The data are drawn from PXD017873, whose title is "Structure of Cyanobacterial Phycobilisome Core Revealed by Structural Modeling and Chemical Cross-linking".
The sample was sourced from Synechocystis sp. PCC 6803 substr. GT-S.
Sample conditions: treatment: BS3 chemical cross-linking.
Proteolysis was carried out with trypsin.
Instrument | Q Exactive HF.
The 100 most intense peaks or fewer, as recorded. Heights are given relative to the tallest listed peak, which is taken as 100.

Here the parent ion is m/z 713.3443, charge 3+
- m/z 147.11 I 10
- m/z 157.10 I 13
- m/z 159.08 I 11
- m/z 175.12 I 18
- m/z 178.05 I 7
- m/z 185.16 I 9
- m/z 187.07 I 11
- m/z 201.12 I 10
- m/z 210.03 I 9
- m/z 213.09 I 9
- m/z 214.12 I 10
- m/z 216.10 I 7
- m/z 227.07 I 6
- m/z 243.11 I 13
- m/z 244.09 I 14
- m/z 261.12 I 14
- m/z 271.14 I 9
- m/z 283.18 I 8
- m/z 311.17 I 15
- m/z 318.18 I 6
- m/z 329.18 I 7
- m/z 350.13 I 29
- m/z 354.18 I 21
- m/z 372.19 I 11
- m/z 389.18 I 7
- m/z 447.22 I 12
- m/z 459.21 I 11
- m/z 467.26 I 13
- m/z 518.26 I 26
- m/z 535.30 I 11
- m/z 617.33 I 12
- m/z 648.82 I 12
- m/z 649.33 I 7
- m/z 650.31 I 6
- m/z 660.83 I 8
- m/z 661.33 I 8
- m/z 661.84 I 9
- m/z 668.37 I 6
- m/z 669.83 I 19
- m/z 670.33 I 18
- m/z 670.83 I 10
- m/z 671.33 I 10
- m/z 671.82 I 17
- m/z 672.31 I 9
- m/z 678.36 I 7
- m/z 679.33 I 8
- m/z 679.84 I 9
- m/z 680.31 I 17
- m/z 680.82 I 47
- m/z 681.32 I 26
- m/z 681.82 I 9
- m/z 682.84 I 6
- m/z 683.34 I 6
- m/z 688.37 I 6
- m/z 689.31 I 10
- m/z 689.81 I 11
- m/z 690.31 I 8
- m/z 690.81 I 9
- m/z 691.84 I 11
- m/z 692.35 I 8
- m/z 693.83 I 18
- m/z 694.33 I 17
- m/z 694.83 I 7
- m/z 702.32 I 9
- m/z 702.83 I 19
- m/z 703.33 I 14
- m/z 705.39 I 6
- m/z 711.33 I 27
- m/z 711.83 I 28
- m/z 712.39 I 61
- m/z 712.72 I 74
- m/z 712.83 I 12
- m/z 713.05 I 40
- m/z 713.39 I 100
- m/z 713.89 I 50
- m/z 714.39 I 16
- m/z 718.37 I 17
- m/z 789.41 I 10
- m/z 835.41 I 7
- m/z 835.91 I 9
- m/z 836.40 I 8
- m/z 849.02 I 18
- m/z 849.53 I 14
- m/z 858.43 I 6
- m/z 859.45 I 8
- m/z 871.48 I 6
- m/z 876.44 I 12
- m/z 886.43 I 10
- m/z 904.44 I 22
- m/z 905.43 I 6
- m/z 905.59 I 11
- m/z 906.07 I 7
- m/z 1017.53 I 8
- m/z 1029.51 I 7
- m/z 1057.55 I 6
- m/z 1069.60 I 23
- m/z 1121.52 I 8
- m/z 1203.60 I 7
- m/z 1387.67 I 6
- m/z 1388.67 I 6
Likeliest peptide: GEYLSGSQLDALS[Formyl]ATVAEGNK
Probability: 0.90
Mods: formylation on S13; Formula: C90H144N24O36; Calculated mass: 2137.0175 Da; Bond coverage: 12 of 20; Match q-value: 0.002; Order not fixed by the main ion series: G1-E2, L4-L9, D10-A11, G19-N20
Interpreted peaks: y1 (147.11); y3 (318.18); y4 (447.22); y5 (518.26); y6 (617.33); y7 (718.37); y8 (789.41); y9 (904.44); y10 (1017.53); y12 (1203.60); b2 (187.07); b3 (350.13); b11 (1121.52); y9-H2O (886.43); a2 (159.08); int SQL-H2O (311.17); int SQL (329.18)